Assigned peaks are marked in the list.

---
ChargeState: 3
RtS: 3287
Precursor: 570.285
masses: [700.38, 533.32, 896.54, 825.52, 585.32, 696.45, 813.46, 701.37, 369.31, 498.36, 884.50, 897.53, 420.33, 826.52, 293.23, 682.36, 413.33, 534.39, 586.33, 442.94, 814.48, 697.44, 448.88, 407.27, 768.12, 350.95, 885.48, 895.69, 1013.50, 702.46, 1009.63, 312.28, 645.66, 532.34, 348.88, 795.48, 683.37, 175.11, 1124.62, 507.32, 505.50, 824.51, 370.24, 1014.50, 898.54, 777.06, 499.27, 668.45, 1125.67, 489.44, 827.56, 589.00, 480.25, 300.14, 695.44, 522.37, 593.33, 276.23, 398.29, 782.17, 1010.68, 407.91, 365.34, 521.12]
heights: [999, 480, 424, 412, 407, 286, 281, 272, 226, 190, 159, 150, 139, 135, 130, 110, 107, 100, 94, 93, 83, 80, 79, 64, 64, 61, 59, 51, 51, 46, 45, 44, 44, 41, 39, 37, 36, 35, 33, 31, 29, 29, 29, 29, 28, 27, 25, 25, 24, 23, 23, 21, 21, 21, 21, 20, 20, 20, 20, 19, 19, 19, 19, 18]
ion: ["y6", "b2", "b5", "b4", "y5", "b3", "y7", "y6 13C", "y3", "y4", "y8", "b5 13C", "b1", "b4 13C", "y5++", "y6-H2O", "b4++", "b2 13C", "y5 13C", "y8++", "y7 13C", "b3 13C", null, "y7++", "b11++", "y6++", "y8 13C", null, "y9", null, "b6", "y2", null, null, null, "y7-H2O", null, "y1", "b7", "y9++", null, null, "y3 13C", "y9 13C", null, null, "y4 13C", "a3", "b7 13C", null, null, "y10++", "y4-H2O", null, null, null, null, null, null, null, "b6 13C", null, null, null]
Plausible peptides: {"[+304.2054]-DLYEAIDSEGHR": "99%"}
Mods: an iTRAQ 8-plex tag on the N-terminus; Formula: C66[13C]7H113N20[15N]O26; Monoisotopic mass: 1707.8371 Da; Intensity explained: 90%; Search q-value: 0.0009; Precursor neutral mass: 1707.833 Da

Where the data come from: Organism(s): Rattus rattus. Recorded for this sample: material: INS-1E insulinoma cells; strain: INS-1E. The peptides result from digestion with trypsin. Recorded with CID fragmentation (instrument: LTQ Orbitrap Velos). Fragment m/z values are accurate only to about 0.5.